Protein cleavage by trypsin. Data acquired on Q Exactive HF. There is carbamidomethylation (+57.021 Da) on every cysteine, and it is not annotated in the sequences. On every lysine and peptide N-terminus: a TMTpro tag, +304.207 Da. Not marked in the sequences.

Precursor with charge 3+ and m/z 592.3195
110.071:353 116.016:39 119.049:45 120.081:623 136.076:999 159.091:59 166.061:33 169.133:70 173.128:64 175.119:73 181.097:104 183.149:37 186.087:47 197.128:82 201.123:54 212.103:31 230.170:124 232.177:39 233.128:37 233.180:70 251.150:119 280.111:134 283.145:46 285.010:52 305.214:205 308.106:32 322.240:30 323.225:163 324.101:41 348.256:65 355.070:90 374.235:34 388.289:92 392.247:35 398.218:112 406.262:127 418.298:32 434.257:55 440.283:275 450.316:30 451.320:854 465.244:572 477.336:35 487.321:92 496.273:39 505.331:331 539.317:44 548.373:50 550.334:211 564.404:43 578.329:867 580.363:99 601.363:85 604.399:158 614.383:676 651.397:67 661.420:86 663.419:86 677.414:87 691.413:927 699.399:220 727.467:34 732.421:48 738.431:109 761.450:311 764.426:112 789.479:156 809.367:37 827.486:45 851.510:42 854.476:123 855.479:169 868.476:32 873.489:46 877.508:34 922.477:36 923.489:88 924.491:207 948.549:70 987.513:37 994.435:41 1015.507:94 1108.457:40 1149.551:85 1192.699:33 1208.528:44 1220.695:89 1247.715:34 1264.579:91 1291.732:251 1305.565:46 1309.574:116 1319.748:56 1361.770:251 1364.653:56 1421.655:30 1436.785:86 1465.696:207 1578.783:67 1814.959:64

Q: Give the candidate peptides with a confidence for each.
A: CILYCFYK
Conf.: 0.99

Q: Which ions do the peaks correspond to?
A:
  451.320 y1 +K
  614.383 y2 +Y
  761.450 y3 +F
  465.244 b1 +C
  578.329 b2 +I
  691.413 b3 +L
  854.476 b4 +Y
  550.334 a2
  663.419 a3
  280.111 internal CF-CO
  308.106 internal CF
  324.101 internal YC
  120.081 imm. F
  136.076 imm. Y
  305.214 intact tag

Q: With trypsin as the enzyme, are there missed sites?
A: No missed sites.

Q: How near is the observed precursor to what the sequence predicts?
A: Compared with the calculated m/z (592.3220), the error amounts to -4.3 ppm.

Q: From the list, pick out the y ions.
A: y1, y2 and y3.

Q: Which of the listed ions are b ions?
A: b1, b2, b3 and b4.